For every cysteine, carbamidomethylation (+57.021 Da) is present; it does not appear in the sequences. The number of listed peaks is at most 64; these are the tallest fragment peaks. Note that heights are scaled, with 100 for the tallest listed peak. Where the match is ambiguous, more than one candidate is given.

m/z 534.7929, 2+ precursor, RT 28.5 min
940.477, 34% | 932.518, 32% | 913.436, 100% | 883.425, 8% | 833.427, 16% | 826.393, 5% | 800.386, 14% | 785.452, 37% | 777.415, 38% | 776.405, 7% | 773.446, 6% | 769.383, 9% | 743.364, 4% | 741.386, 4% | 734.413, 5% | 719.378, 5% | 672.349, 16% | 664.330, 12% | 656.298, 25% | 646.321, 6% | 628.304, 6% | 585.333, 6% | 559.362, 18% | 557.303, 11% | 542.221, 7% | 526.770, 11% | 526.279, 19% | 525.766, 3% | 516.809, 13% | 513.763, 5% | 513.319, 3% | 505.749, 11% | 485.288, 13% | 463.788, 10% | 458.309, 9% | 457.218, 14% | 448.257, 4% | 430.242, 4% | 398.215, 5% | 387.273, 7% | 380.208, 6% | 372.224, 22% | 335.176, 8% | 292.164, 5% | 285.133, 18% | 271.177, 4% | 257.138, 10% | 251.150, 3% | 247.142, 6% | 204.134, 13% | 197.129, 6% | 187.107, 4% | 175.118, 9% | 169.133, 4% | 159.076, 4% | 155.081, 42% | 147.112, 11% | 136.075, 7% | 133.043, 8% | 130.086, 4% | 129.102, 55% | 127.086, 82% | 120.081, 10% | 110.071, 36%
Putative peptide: KYLESLMGK (confident, 99%)
PTMs: none | Chemical formula: C48H81N11O14S | Calculated mass: 1067.5685 Da | Precursor error: +2.6 ppm | Matched intensity: 24% | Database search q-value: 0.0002 | Precursor neutral mass: 1067.571 Da | Residues whose order the peaks leave open: E4-S5
Identified fragments:
940.477, 34% "y8" | 932.518, 32% "?" | 913.436, 100% "?" | 883.425, 8% "?" | 833.427, 16% "?" | 826.393, 5% "?" | 800.386, 14% "?" | 785.452, 37% "?" | 777.415, 38% "y7" | 776.405, 7% "?" | 773.446, 6% "?" | 769.383, 9% "?" | 743.364, 4% "?" | 741.386, 4% "?" | 734.413, 5% "b6" | 719.378, 5% "?" | 672.349, 16% "?" | 664.330, 12% "y6" | 656.298, 25% "?" | 646.321, 6% "y6-18" | 628.304, 6% "?" | 585.333, 6% "?" | 559.362, 18% "?" | 557.303, 11% "?" | 542.221, 7% "?" | 526.770, 11% "?" | 526.279, 19% "parent-17^2" | 525.766, 3% "?" | 516.809, 13% "?" | 513.763, 5% "?" | 513.319, 3% "?" | 505.749, 11% "?" | 485.288, 13% "?" | 463.788, 10% "?" | 458.309, 9% "?" | 457.218, 14% "?" | 448.257, 4% "y4" | 430.242, 4% "?" | 398.215, 5% "?" | 387.273, 7% "?" | 380.208, 6% "y7-18^2" | 372.224, 22% "?" | 335.176, 8% "y3" | 292.164, 5% "b2" | 285.133, 18% "?" | 271.177, 4% "?" | 257.138, 10% "?" | 251.150, 3% "?" | 247.142, 6% "?" | 204.134, 13% "y2" | 197.129, 6% "?" | 187.107, 4% "y2-17" | 175.118, 9% "?" | 169.133, 4% "?" | 159.076, 4% "?" | 155.081, 42% "?" | 147.112, 11% "y1" | 136.075, 7% "Imm-Y" | 133.043, 8% "?" | 130.086, 4% "y1-17" | 129.102, 55% "y1-18" | 127.086, 82% "?" | 120.081, 10% "?" | 110.071, 36% "?"

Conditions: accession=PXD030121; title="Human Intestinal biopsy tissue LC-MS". Organism: Homo sapiens. Experimental condition: material: colon biopsy tissue; clinical group: severe ulcerative colitis; treatment: none (no infliximab history). For digestion, trypsin was used. Note that the data were acquired on Orbitrap Exploris 480 with HCD fragmentation.